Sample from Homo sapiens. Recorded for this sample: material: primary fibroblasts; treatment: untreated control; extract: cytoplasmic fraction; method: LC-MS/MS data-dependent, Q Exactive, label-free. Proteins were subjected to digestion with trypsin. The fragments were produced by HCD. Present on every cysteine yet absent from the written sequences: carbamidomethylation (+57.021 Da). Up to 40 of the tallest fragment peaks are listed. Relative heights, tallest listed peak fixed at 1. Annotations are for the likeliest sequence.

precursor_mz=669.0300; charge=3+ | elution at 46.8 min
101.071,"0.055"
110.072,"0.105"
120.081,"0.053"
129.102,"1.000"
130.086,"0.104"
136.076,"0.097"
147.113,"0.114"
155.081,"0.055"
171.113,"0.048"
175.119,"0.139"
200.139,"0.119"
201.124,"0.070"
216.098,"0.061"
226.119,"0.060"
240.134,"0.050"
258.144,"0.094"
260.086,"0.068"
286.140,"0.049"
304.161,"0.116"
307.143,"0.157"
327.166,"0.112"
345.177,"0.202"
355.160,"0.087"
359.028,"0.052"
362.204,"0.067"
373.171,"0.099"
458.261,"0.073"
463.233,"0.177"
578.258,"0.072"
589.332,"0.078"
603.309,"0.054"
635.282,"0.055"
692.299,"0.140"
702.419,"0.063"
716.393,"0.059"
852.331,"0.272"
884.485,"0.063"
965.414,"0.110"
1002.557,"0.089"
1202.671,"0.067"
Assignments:
m/z 147.113: y1 +K
m/z 362.204: y3 +SQ
m/z 589.332: y5 +NL
m/z 702.419: y6 +I
m/z 1002.557: y9 +GDK
m/z 1202.671: y11 +SL
m/z 200.139: b2 +AK
m/z 129.102: y1-18
m/z 130.086: y1-17
m/z 258.144: y2-17
m/z 345.177: y3-17
m/z 458.261: y4-17
m/z 286.140: internal LGD
m/z 373.171: internal SLGD
m/z 101.071: immonium Q
Best match: AKSQGM[Oxidation]ALSLGDKINLSQK, 0.90
Formula: C84H149N25O29S | Monoisotopic mass: 2004.0674 Da | Protein: Coatomer subunit beta (COPB1, P53618) | Residues: 931-949 | Precursor neutral mass: 2004.068 Da | Order not shown by the fragments: A1-K2, S3-L8, S9-L10, G11-K13, N15-L16, S17-Q18